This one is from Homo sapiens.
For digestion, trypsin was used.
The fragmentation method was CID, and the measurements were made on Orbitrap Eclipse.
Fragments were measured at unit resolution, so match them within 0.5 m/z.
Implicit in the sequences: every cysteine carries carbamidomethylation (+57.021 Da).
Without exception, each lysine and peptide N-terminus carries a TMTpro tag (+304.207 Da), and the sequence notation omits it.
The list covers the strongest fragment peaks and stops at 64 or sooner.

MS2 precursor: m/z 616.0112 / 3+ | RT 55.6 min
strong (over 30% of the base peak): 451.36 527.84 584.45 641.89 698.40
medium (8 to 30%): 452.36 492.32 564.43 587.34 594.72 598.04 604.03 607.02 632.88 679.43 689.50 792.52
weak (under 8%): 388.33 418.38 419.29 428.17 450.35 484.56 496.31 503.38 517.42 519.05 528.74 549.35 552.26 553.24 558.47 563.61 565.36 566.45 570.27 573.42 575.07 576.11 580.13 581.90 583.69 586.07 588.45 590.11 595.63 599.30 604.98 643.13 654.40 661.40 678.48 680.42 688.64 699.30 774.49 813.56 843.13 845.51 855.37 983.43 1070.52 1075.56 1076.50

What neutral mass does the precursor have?
1845.012 Da [(m/z − 1.00728) × 3].

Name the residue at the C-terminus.
It is lysine (K).

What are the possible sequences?
YDGSQQALDLK
Assignment confidence: 99%
Lower-ranked matches: none close

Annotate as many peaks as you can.
451.36 = y1, 452.36 = y1+i, 492.32 = b6²⁺, 527.84 = b7²⁺, 564.43 = y2, 584.45 = b8²⁺, 604.03 = y8²⁺, 641.89 = b9²⁺, 661.40 = y3-H2O, 679.43 = y3, 680.42 = y3+i, 689.50 = b10-H2O²⁺, 698.40 = b10²⁺, 774.49 = y4-H2O, 792.52 = y4, 855.37 = b5, 983.43 = b6

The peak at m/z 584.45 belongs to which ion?
The peak at m/z 584.45 comes from b8²⁺, that is, the first 8 residues (YDGSQQAL), charge 2+.